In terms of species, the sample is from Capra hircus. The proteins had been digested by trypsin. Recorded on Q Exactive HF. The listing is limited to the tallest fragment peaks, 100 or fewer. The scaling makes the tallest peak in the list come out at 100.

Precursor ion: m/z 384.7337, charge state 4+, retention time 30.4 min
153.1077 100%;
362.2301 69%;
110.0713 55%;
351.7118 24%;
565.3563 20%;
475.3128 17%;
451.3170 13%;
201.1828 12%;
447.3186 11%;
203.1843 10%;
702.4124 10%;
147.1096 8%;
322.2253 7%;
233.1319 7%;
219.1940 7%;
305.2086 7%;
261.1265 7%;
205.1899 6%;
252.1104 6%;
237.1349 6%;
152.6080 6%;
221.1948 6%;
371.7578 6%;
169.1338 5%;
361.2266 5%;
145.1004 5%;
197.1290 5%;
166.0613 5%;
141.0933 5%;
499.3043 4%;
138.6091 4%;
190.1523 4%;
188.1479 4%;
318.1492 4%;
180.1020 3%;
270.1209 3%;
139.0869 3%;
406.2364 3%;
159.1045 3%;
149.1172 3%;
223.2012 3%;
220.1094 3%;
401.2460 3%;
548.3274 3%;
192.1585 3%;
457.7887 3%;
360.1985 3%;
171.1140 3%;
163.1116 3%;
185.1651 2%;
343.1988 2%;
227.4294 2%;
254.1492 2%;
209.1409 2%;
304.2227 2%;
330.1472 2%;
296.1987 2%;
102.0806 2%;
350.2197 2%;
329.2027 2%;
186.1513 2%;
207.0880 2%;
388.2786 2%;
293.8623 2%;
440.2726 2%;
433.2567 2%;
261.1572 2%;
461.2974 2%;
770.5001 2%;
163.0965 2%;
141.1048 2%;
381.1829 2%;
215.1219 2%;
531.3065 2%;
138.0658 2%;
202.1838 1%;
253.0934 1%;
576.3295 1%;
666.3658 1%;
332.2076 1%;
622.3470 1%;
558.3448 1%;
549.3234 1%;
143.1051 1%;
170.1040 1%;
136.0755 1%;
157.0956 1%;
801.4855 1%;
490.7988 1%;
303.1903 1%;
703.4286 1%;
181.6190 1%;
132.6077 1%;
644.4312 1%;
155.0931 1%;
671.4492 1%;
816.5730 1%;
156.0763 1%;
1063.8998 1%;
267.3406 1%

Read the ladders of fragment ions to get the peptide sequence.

Precursor at m/z 384.7337 and 4+, hence neutral mass 1534.906 Da.

From the C-terminus, the y series, with water plus one proton (19.018) as its origin:
y1 451.3170: +432.2992 = K(+304.21)
y2 565.3563: +114.0393 = N
y3 702.4124: +137.0561 = H
y4 801.4855: +99.0731 = V
Remaining mass between the last y ion and MH+: 734.43 = an unresolved gap

In the b series, reading runs from the N-terminus and begins at a proton (1.007):
b1 362.2301: +361.2228 = G with the terminal +304.21
b2 475.3128: +113.0827 = L/I
b3 622.3470: +147.0342 = M(+15.99)

Joining the ladders at b 622.3470 and y 801.4855: 113.09 = L/I

The matched peptide is (itraq8)-GLM(ox)LVHNK(itraq8), calculated mass 1534.911 Da. Caveat: nothing in these steps tells L from I.

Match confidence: almost certain
Marked peaks: 362.2301 b1, 110.0713 imm H, 351.7118 y3++, 565.3563 y2, 475.3128 b2, 451.3170 y1, 447.3186 a2, 702.4124 y3, 305.2086 tag ion, 499.3043 y6-CH4SO++, 401.2460 y4++, 548.3274 y2-NH3, 457.7887 y5++, 343.1988 y3-NH3++, 350.2197 internal-LVH, 770.5001 b5-CH4SO, 531.3065 y6++, 622.3470 b3, 801.4855 y4